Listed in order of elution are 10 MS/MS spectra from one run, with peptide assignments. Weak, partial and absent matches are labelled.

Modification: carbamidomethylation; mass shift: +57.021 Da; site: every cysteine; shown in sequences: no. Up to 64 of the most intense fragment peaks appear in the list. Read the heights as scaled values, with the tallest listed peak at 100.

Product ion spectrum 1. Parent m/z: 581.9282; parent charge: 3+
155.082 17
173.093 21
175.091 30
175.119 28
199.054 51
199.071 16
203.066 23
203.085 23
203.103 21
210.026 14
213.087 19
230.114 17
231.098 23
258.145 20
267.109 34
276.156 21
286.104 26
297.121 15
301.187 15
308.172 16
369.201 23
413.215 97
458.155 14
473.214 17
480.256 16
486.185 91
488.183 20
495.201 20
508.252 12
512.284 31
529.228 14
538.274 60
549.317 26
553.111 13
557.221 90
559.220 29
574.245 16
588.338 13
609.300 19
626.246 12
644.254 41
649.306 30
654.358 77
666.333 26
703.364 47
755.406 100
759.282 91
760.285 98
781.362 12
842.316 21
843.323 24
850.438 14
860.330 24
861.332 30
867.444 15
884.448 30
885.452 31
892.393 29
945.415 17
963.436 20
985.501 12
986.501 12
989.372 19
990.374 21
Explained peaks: {"755.406": "y7", "413.215": "y3", "486.185": "b5-H2O", "759.282": "b8", "557.221": "b6-H2O", "654.358": "y6", "644.254": "b7", "267.109": "int. HE", "885.452": "y8+i", "512.284": "y4", "884.448": "y8", "286.104": "int. S(-h2o)DT", "860.330": "b9", "231.098": "int. TE", "369.201": "y7-H2O^2", "842.316": "b9-H2O", "203.103": "int. TE-CO", "276.156": "y2", "990.374": "b10+i", "173.093": "int. TA", "258.145": "y2-H2O", "989.372": "b10", "213.087": "int. TE-H2O", "155.082": "int. GP", "308.172": "int. AVH", "986.501": "y9+i", "985.501": "y9", "626.246": "b7-H2O"}
Match: M(ox)MGPAAS(-h2o)DTETAAVHEK [45%] or M(ox)MGPAASD(-h2o)TETAAVHEK [20%] or MM(ox)GPAAS(-h2o)DTETAAVHEK [15%]
Too few site-determining ions to place the modification firmly.

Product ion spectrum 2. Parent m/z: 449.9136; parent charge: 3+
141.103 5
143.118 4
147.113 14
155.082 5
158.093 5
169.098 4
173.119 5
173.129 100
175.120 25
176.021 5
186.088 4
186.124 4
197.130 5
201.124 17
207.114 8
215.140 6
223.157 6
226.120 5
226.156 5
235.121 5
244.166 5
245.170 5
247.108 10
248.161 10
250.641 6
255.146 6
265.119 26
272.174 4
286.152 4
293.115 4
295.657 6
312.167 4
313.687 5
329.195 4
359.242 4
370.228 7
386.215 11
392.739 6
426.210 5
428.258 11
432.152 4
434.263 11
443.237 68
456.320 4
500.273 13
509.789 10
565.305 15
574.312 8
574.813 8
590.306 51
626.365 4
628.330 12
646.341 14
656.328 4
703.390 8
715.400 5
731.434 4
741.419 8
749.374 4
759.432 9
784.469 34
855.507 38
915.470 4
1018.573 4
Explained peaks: {"173.129": "a2", "855.507": "y7", "784.469": "y6", "175.120": "y1", "201.124": "b2", "565.305": "y9-H2O^2", "428.258": "y7^2", "509.789": "y8^2", "574.813": "y9^2+i", "574.312": "y9^2", "392.739": "y6^2", "158.093": "y1-NH3", "286.152": "y2", "1018.573": "y8"}
Match: SLEYAKLKEE(-h2o)R [60%] or SLEYAKLKE(-h2o)ER [25%]
Too few site-determining ions to place the modification firmly.
Protein match: Amine oxidase domain-containing protein (CHLRE_16g674950v5, A8J3K3)

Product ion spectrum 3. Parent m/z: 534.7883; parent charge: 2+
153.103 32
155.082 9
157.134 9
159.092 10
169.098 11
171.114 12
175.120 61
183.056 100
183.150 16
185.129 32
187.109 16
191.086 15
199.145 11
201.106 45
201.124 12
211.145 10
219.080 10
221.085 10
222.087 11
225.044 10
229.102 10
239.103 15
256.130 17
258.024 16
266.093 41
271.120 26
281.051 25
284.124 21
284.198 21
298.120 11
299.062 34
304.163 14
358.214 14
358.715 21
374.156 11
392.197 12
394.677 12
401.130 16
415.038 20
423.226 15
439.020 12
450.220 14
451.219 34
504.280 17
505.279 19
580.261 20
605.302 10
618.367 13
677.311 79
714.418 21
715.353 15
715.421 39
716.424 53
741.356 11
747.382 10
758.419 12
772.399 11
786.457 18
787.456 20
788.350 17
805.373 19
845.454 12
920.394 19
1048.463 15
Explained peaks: {"175.120": "y1", "284.124": "b2", "714.418": "y6", "256.130": "a2", "504.280": "y4", "155.082": "b1"}
Match: (+26)-QEAPLITDR [40%]

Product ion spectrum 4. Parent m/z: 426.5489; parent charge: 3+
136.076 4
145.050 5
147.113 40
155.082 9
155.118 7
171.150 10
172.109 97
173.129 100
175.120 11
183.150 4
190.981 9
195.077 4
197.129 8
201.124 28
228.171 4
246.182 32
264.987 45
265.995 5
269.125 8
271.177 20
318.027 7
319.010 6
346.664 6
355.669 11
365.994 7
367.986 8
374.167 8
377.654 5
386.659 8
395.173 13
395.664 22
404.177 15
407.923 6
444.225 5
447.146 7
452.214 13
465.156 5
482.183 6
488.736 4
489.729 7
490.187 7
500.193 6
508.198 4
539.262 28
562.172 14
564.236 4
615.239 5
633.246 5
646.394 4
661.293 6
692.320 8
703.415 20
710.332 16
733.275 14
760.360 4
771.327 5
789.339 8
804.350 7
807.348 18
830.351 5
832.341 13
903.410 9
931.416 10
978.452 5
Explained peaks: {"173.129": "a2", "147.113": "y1", "246.182": "y2", "201.124": "b2", "539.262": "y10^2", "807.348": "y7-NH3", "710.332": "y6", "404.177": "y7-NH3^2", "355.669": "y6^2", "269.125": "int. PGN", "692.320": "y6-H2O", "489.729": "y9^2", "500.193": "y4", "346.664": "y6-H2O^2", "482.183": "y4-H2O", "978.452": "y9", "465.156": "int. PLD(al)D", "228.171": "y2-H2O"}
Match: TVVPGNPLDDVK plus an aluminium ion in place of three protons (+23.958 Da), site not determined [90%]
Protein match: Geranylgeranyl diphosphate reductase, chloroplastic (CHLRE_01g050950v5, A8HNE8)

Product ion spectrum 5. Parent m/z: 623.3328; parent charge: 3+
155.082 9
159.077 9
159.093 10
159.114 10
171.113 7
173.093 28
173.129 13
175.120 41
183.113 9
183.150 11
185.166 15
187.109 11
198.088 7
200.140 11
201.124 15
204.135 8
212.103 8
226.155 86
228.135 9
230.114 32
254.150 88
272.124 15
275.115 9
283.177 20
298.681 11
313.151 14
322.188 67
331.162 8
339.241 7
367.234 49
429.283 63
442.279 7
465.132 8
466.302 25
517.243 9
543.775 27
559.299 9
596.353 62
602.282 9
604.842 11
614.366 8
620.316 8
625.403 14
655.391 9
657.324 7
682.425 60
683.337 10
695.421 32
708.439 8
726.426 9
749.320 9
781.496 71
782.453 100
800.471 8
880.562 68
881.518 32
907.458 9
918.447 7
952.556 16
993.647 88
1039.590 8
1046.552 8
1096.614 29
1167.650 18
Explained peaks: none
Match: unassigned

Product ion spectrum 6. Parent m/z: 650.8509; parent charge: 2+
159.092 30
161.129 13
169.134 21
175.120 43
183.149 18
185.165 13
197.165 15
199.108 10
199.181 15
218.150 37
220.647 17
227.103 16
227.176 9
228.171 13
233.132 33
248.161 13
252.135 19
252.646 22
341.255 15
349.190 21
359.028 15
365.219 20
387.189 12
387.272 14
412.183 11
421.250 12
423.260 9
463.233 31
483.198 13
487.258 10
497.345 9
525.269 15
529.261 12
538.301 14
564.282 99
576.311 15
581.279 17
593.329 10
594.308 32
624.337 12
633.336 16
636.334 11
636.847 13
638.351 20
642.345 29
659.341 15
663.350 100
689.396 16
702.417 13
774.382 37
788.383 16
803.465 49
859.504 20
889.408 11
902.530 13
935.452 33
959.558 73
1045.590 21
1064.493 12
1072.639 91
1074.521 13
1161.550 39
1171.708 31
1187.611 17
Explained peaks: {"663.350": "y6", "564.282": "y5", "774.382": "y7", "218.150": "y2", "463.233": "y4", "349.190": "y3", "638.351": "b6", "889.408": "y8"}
Match: GKLLDE(-h2o)VTNMAK [80%]

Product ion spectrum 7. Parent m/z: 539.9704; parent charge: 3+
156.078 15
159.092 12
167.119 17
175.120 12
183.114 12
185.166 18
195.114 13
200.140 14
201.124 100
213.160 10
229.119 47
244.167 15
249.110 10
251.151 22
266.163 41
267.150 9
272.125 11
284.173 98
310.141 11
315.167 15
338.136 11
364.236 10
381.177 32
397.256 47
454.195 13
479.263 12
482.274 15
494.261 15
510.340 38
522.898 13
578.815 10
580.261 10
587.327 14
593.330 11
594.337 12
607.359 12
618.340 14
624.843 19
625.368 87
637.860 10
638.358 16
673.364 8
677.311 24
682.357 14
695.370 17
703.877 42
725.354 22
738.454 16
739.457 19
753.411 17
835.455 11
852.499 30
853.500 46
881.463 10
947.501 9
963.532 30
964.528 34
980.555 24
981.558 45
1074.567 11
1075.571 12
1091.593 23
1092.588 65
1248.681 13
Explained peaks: {"284.173": "y2", "625.368": "y5", "397.256": "y3", "266.163": "y2-H2O", "510.340": "y4", "964.528": "y8-NH3+i", "852.499": "y7", "963.532": "y8-NH3", "980.555": "y8", "1091.593": "y9", "738.454": "y6", "638.358": "b6", "315.167": "b3", "482.274": "y8-NH3^2", "200.140": "b2", "479.263": "int. DILH", "183.114": "b2-NH3", "607.359": "y5-H2O", "1075.571": "y9-NH3+i", "1074.567": "y9-NH3", "364.236": "int. ILH", "267.150": "y2-NH3"}
Match: AKDLVE(-h2o)QNIDILHK [85%]
Modifications: dehydration on E6 | Share of listed intensity explained: 41% | Protein match: AAA+ ATPase domain-containing protein (CHLRE_12g485800v5, A8IL08)

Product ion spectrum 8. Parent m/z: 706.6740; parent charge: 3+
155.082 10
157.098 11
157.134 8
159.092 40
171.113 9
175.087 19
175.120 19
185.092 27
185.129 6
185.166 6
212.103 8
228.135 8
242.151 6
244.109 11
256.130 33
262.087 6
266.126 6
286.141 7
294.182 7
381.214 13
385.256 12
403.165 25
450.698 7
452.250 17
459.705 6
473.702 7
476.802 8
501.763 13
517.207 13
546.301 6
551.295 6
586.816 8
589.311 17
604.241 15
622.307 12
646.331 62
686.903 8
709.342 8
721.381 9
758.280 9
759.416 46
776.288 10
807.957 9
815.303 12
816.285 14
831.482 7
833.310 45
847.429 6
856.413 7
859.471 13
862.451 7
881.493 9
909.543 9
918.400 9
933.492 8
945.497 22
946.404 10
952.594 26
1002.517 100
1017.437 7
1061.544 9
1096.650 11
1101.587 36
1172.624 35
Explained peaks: {"1002.517": "y9", "646.331": "y6", "759.416": "y7", "833.310": "b9", "159.092": "imm(W)", "1101.587": "y10", "1172.624": "y11", "256.130": "b3", "185.092": "b2", "403.165": "b4", "945.497": "y8", "589.311": "y5", "452.250": "y4", "604.241": "b6", "816.285": "b9-NH3", "381.214": "y3", "517.207": "b5", "501.763": "y9^2", "815.303": "b9-H2O", "244.109": "int. GW", "157.098": "a2", "946.404": "b10", "776.288": "b8", "918.400": "a10", "171.113": "int. GI", "758.280": "b8-H2O", "586.816": "y11^2", "157.134": "int. IA-CO", "228.135": "a3", "1017.437": "b11", "286.141": "int. DGI", "294.182": "y2", "551.295": "y10^2", "185.129": "int. IA", "266.126": "int. GHA", "262.087": "int. M(ox)N", "242.151": "int. GIA"}
Match: (+26)-TGAM(ox)NSGDGIAVGWLGHASFK [90%]
Modifications: an acetaldehyde adduct on the N-terminus and oxidation on M4 | Share of listed intensity explained: 73% | Protein match: Photosystem II CP47 reaction center protein (psbB, P37255)

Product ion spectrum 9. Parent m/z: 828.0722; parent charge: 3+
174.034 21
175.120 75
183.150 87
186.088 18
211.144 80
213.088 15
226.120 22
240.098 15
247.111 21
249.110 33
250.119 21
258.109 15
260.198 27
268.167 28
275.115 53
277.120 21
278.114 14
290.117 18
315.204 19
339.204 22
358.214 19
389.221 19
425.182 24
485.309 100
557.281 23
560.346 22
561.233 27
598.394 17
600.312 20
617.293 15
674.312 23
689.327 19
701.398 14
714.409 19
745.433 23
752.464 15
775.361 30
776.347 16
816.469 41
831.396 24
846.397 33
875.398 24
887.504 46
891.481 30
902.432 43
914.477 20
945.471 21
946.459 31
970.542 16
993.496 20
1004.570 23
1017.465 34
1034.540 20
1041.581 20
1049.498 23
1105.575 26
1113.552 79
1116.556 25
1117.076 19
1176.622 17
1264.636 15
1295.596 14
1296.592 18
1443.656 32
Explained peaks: {"485.309": "y4", "902.432": "b9", "260.198": "y2", "1105.575": "y10", "831.396": "b8", "1049.498": "b10", "247.111": "b2", "1034.540": "y9", "1176.622": "y11", "598.394": "y5"}
Match: VM(ox)GLGELDAFEQAAM(diox)AAMLPQLK [20%] or VM(ox)GLGELDAFEQAAMAAM(diox)LPQLK [15%]
Too few site-determining ions to place the modification firmly.

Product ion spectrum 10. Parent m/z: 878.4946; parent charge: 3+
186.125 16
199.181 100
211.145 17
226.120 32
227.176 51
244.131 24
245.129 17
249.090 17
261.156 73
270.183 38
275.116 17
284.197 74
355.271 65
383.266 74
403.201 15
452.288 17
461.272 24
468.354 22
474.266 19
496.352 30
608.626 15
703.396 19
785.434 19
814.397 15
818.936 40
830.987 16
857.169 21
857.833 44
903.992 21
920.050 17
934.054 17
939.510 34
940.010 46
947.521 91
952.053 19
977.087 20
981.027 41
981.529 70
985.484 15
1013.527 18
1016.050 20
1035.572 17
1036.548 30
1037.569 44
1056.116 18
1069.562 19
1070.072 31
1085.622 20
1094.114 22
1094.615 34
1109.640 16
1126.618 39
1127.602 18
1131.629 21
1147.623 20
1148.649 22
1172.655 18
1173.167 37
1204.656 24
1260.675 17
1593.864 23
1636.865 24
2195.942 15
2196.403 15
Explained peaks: none
Match: none found

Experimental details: The sample was sourced from Chlamydomonas reinhardtii. Digest: trypsin. Data acquired on Orbitrap Exploris 480.